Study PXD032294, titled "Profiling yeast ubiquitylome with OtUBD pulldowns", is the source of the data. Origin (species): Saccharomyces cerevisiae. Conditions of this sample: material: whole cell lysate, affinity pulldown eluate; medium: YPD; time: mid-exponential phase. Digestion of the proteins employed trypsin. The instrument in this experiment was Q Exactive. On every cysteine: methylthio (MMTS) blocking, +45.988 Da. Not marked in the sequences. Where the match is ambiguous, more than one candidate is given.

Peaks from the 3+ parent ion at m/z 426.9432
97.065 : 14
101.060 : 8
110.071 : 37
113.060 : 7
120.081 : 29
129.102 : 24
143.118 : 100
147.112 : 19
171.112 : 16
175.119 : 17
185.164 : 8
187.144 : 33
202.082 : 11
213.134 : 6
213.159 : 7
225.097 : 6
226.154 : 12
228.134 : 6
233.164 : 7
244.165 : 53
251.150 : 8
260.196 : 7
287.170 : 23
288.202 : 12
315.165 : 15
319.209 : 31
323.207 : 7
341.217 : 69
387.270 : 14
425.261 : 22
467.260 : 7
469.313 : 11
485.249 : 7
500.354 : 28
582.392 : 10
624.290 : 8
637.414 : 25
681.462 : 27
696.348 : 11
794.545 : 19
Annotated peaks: 129.10 -> y1-H2O, 143.12 -> a2, 147.11 -> y1, 171.11 -> b2, 185.16 -> int. IV-CO, 202.08 -> int. SGG, 213.16 -> int. IV, 226.15 -> y2-H2O, 228.13 -> int. GGI, 244.17 -> y2, 287.17 -> a4, 315.17 -> b4, 323.21 -> y3-H2O, 341.22 -> y3, 467.26 -> b6-H2O, 469.31 -> y4, 582.39 -> y5, 681.46 -> y6, 794.55 -> y7
ID: GLSGGIIVIKPPK
Reliability: 99%
Formula: C60H107N15O15
Bonds covered: 9 of 12
Source protein: Glutamate synthase [NADH] (GLT1, Q12680)
Residues: 1384-1396
Organism: Saccharomyces cerevisiae
Residues the ladder does not order: G1-L2, S3-G4, G5-I6